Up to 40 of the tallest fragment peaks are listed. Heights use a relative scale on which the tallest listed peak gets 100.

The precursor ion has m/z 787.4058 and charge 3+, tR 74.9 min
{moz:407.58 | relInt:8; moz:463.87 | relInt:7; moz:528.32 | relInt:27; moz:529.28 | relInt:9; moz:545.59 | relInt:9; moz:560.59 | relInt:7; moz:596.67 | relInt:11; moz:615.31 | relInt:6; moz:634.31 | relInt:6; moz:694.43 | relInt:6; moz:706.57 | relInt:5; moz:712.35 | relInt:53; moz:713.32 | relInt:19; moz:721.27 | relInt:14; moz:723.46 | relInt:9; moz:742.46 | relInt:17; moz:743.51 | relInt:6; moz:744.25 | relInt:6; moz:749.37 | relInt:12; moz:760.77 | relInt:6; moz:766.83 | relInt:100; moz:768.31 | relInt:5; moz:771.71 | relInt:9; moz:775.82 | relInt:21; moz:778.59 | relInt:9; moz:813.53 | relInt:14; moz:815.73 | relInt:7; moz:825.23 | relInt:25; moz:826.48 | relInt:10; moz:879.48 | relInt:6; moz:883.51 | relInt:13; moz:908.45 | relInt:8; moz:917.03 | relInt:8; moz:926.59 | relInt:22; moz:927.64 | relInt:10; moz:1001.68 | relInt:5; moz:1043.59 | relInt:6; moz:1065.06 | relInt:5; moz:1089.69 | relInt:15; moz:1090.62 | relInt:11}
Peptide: (tmt)-SVNLVALYSDGEGNPSPAQGR (good)
Mass error: -0.6 ppm
Intensity explained: 53%
Protein match: Collagen alpha-1(XII) chain (COL12A1, Q99715)
Position in protein: 2001-2021
Protein's organism: Homo sapiens
Neutral mass: 2359.196 Da
Termini: one end was not made by the enzyme
Order not shown by the fragments: S1-V5, S9-E12, P17-Q19, G20-R21
Marked peaks: {"b7^2": 463.87, "y5": 528.32, "y5 M+1": 529.28, "b8^2": 545.59, "y6": 615.31, "y7-18": 694.43, "y7": 712.35, "y7 M+1": 713.32, "b5": 742.46, "b5 M+1": 743.51, "b6": 813.53, "b14^2": 825.23, "y8": 826.48, "y9": 883.51, "b16^2": 917.03, "b7": 926.59, "b7 M+1": 927.64, "b19^2": 1065.06, "b8": 1089.69, "b8 M+1": 1090.62}

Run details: The analysed material came from Homo sapiens. The protease here was trypsin. Which instrument and fragmentation? Orbitrap Fusion Lumos and CID. Fragment m/z values are accurate only to about 0.5.